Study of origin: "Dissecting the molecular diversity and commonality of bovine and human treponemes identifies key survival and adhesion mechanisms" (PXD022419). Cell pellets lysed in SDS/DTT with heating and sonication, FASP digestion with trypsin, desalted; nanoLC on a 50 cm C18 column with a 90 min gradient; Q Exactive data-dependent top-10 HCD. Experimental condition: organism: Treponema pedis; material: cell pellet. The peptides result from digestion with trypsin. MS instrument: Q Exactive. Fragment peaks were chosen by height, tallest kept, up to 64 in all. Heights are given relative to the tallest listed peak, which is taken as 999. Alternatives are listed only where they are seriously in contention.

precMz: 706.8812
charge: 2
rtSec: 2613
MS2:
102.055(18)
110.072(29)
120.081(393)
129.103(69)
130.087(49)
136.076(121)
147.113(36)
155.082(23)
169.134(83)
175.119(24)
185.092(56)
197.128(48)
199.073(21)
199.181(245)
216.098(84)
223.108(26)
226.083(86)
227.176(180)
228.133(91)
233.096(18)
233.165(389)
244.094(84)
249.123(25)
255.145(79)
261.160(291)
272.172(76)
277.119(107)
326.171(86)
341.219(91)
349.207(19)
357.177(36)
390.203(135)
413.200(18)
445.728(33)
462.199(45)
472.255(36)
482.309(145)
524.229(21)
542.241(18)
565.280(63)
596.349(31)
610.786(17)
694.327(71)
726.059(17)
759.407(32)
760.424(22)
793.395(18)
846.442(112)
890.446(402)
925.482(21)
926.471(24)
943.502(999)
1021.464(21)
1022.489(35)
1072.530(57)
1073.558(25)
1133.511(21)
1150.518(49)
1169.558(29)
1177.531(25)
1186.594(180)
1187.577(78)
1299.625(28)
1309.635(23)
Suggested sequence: ILNEPSYNPLPR (very high)
Mods: none | Formula: C64H101N17O19 | Theoretical neutral mass: 1411.7460 Da | Precursor error: +1.3 ppm | Matched intensity: 51% | Bonds covered: 9 of 11 | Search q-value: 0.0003 | Protein: Alpha-1,4 glucan phosphorylase (glgP, S5ZNQ0) | Observed mass: 1411.748 Da | Order not shown by the fragments: P9-L10
Peaks accounted for:
y1: 175.119
y2: 272.172
y4: 482.309
y5: 596.349
y6: 759.407
y7: 846.442
y8: 943.502
y8++: 472.255
y9: 1072.530
y10: 1186.594
b2: 227.176
b3: 341.219
y2-NH3: 255.145
y8-H2O: 925.482
y8-NH3: 926.471
y10-NH3: 1169.558
a2: 199.181
int. PS: 185.092
int. NE-CO: 216.098
int. NE-H2O: 226.083
int. LN: 228.133
int. NE: 244.094
int. LNE: 357.177
int. PSYN: 462.199
imm E: 102.055
imm Y: 136.076
Another precursor seems to contribute: IFEMPVESETTK (2+, m/z 705.85): y1 147.113, b2 261.160, y3 349.207, b3 390.203, y5 565.280, y6 694.327, y7 793.395, y8 890.446